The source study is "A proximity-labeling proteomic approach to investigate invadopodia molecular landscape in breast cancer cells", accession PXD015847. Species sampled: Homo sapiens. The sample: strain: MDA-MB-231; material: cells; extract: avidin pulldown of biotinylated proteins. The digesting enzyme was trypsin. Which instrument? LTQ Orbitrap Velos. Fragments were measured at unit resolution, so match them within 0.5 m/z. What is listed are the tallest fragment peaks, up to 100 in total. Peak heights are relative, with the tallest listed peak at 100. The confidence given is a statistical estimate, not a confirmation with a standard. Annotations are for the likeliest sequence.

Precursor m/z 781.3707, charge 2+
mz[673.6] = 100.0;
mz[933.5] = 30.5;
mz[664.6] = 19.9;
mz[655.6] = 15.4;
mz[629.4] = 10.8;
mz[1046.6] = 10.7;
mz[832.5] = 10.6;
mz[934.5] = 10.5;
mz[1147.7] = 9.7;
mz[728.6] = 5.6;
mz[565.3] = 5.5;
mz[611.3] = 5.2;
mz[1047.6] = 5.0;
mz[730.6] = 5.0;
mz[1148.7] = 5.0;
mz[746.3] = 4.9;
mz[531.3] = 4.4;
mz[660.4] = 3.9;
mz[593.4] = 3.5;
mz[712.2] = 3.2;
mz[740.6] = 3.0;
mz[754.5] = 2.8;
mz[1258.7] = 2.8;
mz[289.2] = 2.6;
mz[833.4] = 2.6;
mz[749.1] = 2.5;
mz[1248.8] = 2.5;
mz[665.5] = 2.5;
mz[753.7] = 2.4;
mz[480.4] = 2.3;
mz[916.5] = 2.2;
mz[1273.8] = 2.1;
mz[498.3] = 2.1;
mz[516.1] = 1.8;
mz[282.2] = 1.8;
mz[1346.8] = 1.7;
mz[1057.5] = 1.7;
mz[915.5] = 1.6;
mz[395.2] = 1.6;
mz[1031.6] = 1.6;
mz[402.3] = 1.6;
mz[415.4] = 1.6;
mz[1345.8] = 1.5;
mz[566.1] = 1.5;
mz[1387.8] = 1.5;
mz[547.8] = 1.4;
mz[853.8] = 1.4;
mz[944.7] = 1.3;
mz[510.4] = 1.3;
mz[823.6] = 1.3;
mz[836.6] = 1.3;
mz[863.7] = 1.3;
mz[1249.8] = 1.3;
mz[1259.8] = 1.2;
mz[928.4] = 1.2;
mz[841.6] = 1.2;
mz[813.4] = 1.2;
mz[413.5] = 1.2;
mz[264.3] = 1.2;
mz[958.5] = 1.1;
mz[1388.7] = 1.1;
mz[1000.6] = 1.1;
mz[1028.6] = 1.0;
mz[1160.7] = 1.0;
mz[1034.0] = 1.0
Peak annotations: y11++ = 673.6, y7 = 933.5, y11-H2O++ = 664.6, b6 = 629.4, y8 = 1046.6, y6 = 832.5, y7 isotope = 934.5, y9 = 1147.7, b6-H2O = 611.3, y8 isotope = 1047.6, b7 = 730.6, y9 isotope = 1148.7, y4 = 531.3, y5 = 660.4, y2 = 289.2, y6 isotope = 833.4, y10 = 1248.8, y7-NH3 = 916.5, b11 = 1273.8, b5-H2O = 498.3, y3 = 402.3, y10 isotope = 1249.8
Plausible peptides:
1. TDPTTLTD(cam)EEINR: 65%
2. TDPTTLTDE(cam)EINR: 5%
3. none of these: 30%
Measured neutral mass: 1560.727 Da